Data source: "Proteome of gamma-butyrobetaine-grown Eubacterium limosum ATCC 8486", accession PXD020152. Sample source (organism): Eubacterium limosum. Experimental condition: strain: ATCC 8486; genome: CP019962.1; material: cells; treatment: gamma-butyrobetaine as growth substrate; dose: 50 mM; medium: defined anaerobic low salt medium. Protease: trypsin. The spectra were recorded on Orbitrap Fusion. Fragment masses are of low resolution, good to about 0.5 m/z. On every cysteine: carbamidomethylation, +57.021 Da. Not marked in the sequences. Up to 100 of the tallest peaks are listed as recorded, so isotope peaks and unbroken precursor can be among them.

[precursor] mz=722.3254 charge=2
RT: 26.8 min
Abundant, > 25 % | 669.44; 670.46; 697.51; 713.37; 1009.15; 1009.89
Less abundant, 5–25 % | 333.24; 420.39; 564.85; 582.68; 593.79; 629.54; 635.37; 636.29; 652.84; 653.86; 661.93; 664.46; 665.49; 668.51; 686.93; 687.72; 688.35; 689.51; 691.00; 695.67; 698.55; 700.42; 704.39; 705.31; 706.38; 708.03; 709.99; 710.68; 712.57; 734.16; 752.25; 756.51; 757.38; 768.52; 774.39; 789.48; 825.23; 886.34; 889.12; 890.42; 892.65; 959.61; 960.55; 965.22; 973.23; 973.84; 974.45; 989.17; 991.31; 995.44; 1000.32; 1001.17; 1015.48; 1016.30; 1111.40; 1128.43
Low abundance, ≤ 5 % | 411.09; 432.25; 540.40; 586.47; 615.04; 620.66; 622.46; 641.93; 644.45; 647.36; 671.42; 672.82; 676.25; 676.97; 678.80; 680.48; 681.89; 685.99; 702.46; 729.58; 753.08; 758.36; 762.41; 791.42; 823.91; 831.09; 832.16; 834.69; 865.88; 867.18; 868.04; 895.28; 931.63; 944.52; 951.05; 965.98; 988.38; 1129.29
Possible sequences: {"EWIEESSYSSAR": 0.99}
Modified residues: none
Formula: C62H90N16O24
Mass error: +3.4 ppm
Matched intensity: 22%
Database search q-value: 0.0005
Measured neutral mass: 1442.636 Da
Order not fixed by the main ion series: E1-W2, S7-Y8, S10-R12
Peak assignments: y(3) at 333.24 | y(4) at 420.39 | y(7) at 757.38 | y(8) at 886.34 | y(9) at 1015.48 | y(10)++ at 564.85 | b(6) at 774.39 | b(4)-H2O at 540.40 | b(5)-H2O at 669.44 | parent-H2O++ at 713.37 | y(7) iso1 at 758.36 | y(9) iso1 at 1016.30